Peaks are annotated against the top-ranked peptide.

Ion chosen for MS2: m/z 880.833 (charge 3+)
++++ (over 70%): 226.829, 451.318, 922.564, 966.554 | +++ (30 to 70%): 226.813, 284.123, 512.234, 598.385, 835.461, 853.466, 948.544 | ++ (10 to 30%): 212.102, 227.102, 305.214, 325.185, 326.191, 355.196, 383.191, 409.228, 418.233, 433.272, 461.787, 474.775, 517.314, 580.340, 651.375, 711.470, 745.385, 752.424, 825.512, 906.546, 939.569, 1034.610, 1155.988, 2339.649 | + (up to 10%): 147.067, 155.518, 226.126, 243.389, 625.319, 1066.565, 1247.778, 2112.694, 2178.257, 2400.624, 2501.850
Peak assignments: 451.32 (y1 +K(tmtpro)), 598.39 (y2 +F), 711.47 (y3 +L), 825.51 (y4 +N), 922.56 (y5 +P), 461.79 (y5++), 433.27 (b1 +(tmtpro)-Q), 580.34 (b2 +F), 651.38 (b3 +A), 752.42 (b4 +T), 853.47 (b5 +T), 966.55 (b6 +L), 835.46 (b5-H2O), 948.54 (b6-H2O), 212.10 (int. PN), 227.10 (int. PE), 284.12 (int. PEG), 325.19 (int. PNL), 383.19 (int. PEGV), 512.23 (int. PEGVE), 625.32 (int. PEGVEL), 305.21 (cleaved tag)
Leading candidate: (tmtpro)-QFATTLPEGVELQPNLFK(tmtpro) - very strong, 99%
Modified residues: a TMTpro tag on the N-terminus and a TMTpro tag on K18
Share of listed intensity explained: 65%
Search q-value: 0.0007
From protein: Cation efflux system protein, AcrB/AcrD/AcrF family protein (Bd2226, Q6ML00)
Measured neutral mass: 2639.477 Da

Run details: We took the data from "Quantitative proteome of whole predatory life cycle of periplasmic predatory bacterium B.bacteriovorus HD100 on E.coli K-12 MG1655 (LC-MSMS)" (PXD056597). Taxon: Bdellovibrio bacteriovorus HD100. The digest was prepared with trypsin. MS used: Orbitrap Fusion Lumos.